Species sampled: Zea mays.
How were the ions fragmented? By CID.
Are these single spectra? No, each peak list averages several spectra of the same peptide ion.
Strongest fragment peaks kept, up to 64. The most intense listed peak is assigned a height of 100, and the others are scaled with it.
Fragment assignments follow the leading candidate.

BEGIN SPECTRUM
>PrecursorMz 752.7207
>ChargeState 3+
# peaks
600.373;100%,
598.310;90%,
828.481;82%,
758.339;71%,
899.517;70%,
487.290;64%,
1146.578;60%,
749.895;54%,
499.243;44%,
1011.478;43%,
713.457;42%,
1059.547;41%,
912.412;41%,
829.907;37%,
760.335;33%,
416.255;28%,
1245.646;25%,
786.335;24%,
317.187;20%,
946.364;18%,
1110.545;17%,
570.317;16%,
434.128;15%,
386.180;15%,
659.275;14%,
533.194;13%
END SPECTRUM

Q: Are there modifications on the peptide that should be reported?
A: Yes, this peptide carries carbamidomethylation on C7 and carbamidomethylation on C13.

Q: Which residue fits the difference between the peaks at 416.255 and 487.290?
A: Subtraction gives 71.035, which matches the residue mass of alanine (A) (71.037).

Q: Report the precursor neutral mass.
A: 2255.140 Da, where the mass equals 3 times (m/z − 1.00728).

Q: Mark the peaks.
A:
ion	m/z
y3 +AAR	317.187
y4 +V	416.255
y5 +A	487.290
y6 +L	600.373
y7 +I	713.457
y8 +D	828.481
y9 +A	899.517
y10 +C(cam)	1059.547
y11 +S	1146.578
y12 +V	1245.646
y15^2+ +PGV	749.895
y16^2+ +C(cam)	829.907
b5	499.243
b6 +V	598.310
b7 +C(cam)	758.339
b9 +PG	912.412
b10 +V	1011.478
b11 +V	1110.545
a6	570.317
internal-SC(cam)AD	434.128

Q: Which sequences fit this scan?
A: AQVEAVC(cam)PGVVSC(cam)ADILAVAAR (confidence 99%)

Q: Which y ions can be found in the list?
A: y3, y4, y5, y6, y7, y8, y9, y10, y11, y12, y15 and y16.

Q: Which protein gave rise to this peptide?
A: Peroxidase 70 (PER70, A5H452), residues 110 to 131.

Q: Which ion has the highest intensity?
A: Identity of m/z 600.373: y6 - the last 6 residues (LAVAAR), charge 1+.